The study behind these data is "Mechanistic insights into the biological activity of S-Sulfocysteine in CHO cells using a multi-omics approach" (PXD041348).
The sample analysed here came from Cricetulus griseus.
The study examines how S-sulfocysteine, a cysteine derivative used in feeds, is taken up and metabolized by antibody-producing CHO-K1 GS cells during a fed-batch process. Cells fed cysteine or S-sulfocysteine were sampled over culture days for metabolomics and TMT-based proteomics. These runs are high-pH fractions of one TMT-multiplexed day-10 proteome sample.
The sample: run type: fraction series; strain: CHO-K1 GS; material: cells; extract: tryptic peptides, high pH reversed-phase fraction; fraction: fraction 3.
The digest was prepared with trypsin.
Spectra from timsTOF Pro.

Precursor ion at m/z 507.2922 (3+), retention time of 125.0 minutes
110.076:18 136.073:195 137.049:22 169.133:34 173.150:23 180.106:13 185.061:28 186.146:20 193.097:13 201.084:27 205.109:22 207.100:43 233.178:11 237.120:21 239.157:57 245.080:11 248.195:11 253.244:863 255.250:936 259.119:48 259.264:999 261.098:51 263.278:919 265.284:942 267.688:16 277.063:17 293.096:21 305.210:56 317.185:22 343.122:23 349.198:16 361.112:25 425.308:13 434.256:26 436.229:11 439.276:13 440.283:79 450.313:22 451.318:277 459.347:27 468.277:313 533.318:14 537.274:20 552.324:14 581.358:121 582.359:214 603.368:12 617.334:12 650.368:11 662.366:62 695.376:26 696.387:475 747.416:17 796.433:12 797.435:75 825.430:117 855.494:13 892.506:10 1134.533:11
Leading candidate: [+304.2071]-YLDELMK[+304.2071]
Assignment confidence: 99%
Modifications: a TMTpro tag on the N-terminus and a TMTpro tag on K7
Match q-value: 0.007
Observed mass: 1518.855 Da
Order not fixed by the main ion series: none
Explained peaks: 696.387: b3; 468.277: b1; 451.318: y1; 582.359: y2; 136.073: Y immonium; 581.358: b2; 825.430: b4; 440.283: a1; 797.435: a4